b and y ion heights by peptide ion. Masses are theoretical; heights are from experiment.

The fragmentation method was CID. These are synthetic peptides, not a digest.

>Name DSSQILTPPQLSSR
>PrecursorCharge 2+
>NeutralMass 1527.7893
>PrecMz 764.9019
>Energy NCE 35
262.151: 1 y2
290.098: 1 b3
349.183: 2 y3
392.719: 1 y7^2+
418.157: 2 b4
443.243: 1 y8^2+
462.267: 1 y4
531.241: 9 b5
556.327: 1 y10^2+
590.326: 1 y5
620.356: 1 y11^2+
644.325: 14 b6
663.872: 1 y12^2+
687.378: 1 y6
707.388: 1 y13^2+
745.373: 49 b7
784.431: 100 y7
842.425: 1 b8
885.479: 36 y8
939.478: 1 b9
998.563: 21 y9
1067.537: 1 b10
1111.647: 3 y10
1180.621: 2 b11
1239.706: 1 y11
1267.653: 1 b12
1326.738: 1 y12
1354.685: 1 b13

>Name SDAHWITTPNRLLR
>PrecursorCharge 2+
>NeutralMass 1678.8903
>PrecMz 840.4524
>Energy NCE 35
274.103: 1 b3
288.203: 2 y2
401.287: 1 y3
406.190: 1 b7^2+
411.162: 3 b4
435.269: 1 y7^2+
485.793: 1 y8^2+
505.241: 1 b9^2+
542.335: 1 y9^2+
557.388: 1 y4
562.262: 1 b10^2+
597.242: 5 b5
635.375: 2 y10^2+
640.313: 1 b11^2+
671.431: 1 y5
696.855: 3 b12^2+
703.904: 3 y11^2+
710.326: 4 b6
739.423: 100 y12^2+
753.397: 2 b13^2+
768.484: 2 y6
811.373: 2 b7
869.532: 1 y7
912.421: 1 b8
970.579: 3 y8
1009.474: 1 b9
1083.663: 2 y9
1123.517: 1 b10
1269.743: 1 y10
1279.618: 1 b11
1392.702: 1 b12
1406.802: 1 y11
1477.839: 1 y12
1505.786: 5 b13

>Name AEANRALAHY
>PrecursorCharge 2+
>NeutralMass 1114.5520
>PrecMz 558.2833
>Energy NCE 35
182.081: 4 y1
201.087: 3 b2
272.124: 1 b3
307.156: 1 b6^2+
319.140: 19 y2
390.177: 17 y3
399.217: 1 b8^2+
422.725: 3 y7^2+
458.243: 39 y8^2+
467.746: 100 b9^2+
503.261: 3 y4
542.268: 5 b5
574.298: 3 y5
613.305: 3 b6
726.389: 26 b7
730.399: 2 y6
797.426: 67 b8
844.442: 1 y7
915.480: 4 y8
934.485: 3 b9
1044.522: 1 y9

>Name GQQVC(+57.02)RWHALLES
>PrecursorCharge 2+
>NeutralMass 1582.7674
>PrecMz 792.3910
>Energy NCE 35
235.092: 1 y2
314.146: 1 b3
335.182: 1 y6^2+
348.177: 1 y3
365.177: 1 b6^2+
413.214: 1 b4
428.222: 1 y7^2+
458.216: 1 b7^2+
461.261: 2 y4
506.272: 1 y8^2+
526.746: 8 b8^2+
532.298: 3 y5
562.264: 32 b9^2+
573.245: 1 b5
586.287: 2 y9^2+
618.806: 64 b10^2+
635.822: 1 y10^2+
669.357: 5 y6
675.348: 75 b11^2+
699.851: 4 y11^2+
729.346: 7 b6
739.870: 100 b12^2+
855.436: 1 y7
915.425: 21 b7
1011.537: 3 y8
1052.484: 16 b8
1123.521: 9 b9
1171.568: 4 y9
1236.605: 3 b10
1270.636: 2 y10
1349.690: 1 b11
1398.695: 1 y11

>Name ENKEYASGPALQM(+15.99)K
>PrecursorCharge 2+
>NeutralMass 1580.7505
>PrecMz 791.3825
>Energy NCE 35
244.093: 1 b2
294.148: 9 y2
372.188: 5 b3
422.207: 10 y3
424.221: 1 y8^2+
440.196: 1 b8^2+
501.230: 18 b4
524.241: 1 b10^2+
535.291: 13 y4
541.271: 1 y10^2+
606.328: 5 y5
664.294: 14 b5
669.840: 42 y12^2+
703.381: 26 y6
718.330: 22 b13^2+
726.861: 24 y13^2+
735.331: 13 b6
760.402: 100 y7
822.363: 9 b7
847.434: 68 y8
879.384: 6 b8
918.471: 60 y9
976.437: 1 b9
1047.474: 6 b10
1081.535: 61 y10
1160.558: 13 b11
1210.577: 34 y11
1288.617: 9 b12
1338.672: 2 y12
1435.652: 4 b13
1452.715: 1 y13

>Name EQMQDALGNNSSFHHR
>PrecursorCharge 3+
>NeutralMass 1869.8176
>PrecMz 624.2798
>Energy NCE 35
175.119: 1 y1
225.122: 1 y3^2+
258.108: 2 b2
298.656: 1 y4^2+
312.178: 3 y2
342.172: 1 y5^2+
385.688: 2 y6^2+
389.149: 2 b3
442.710: 3 y7^2+
449.237: 2 y3
499.731: 12 y8^2+
528.242: 100 y9^2+
584.784: 48 y10^2+
596.305: 5 y4
620.302: 1 y11^2+
632.234: 1 b5
677.816: 88 y12^2+
683.337: 2 y5
703.272: 1 b6
741.845: 56 y13^2+
770.369: 2 y6
780.331: 3 b14^2+
807.366: 52 y14^2+
816.356: 1 b7
848.860: 1 b15^2+
873.377: 1 b8
884.412: 1 y7
987.420: 1 b9
998.455: 1 y8
1055.477: 1 y9
1101.463: 1 b10
1168.561: 1 y10
1188.495: 1 b11
1239.598: 1 y11
1354.625: 1 y12

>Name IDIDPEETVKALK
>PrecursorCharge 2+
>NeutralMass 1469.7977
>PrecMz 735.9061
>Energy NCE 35
229.118: 8 b2
260.197: 1 y2
330.226: 2 y6^2+
331.234: 3 y3
342.202: 3 b3
394.747: 1 y7^2+
457.229: 22 b4
459.269: 7 y8^2+
459.329: 7 y4
507.795: 51 y9^2+
554.282: 4 b5
558.397: 2 y5
565.309: 15 y10^2+
570.793: 4 b10^2+
606.311: 3 b11^2+
621.851: 77 y11^2+
659.445: 6 y6
679.364: 17 y12^2+
683.325: 4 b6
788.488: 7 y7
812.367: 2 b7
913.415: 2 b8
917.530: 4 y8
1012.483: 3 b9
1014.583: 100 y9
1129.610: 16 y10
1140.578: 6 b10
1211.615: 5 b11
1242.694: 5 y11
1324.699: 11 b12
1357.721: 1 y12